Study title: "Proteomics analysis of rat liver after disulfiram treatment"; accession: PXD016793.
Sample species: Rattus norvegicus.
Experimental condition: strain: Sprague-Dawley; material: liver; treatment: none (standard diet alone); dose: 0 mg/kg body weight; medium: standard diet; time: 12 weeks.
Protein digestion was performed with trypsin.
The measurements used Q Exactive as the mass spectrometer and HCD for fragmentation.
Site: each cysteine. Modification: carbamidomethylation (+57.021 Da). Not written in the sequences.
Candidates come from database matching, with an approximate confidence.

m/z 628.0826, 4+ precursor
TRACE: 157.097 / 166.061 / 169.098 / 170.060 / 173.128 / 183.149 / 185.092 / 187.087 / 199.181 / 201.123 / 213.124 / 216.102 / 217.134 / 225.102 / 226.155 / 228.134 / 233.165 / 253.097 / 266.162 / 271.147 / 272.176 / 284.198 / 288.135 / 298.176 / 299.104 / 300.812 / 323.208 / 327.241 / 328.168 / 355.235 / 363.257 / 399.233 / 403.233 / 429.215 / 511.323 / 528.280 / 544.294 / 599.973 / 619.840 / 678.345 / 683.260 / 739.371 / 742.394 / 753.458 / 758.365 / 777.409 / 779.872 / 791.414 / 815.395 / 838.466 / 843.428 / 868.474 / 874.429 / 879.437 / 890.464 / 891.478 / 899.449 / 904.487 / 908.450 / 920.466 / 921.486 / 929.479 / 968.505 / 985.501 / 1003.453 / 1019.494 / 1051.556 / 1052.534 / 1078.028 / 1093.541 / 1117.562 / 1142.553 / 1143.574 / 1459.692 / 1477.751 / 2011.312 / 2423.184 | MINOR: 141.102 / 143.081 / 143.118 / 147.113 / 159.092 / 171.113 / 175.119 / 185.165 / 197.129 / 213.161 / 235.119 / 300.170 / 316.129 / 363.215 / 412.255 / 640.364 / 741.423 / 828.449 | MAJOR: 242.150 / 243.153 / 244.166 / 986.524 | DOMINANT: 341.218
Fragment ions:
- b2, 143.081
- y1, 147.113
- immonium W, 159.092
- y3^2, 171.113
- y2-18, 226.155
- b3, 242.150
- y2, 244.166
- int. AVL, 284.198
- y3-18, 323.208
- a4, 327.241
- y3, 341.218
- b4, 355.235
- int. PHK, 363.215
- y4, 412.255
- int. LWE, 429.215
- y5, 511.323
- int. VLWE, 528.280
- y6, 640.364
- y7, 753.458
- y8, 868.474
- y9, 1019.494
- y13, 1477.751
Peptide: AAVLWEPHKPFTIEDIEVAPPK with a sodium ion in place of a proton (+21.982 Da); the site is not settled
ID confidence: 90%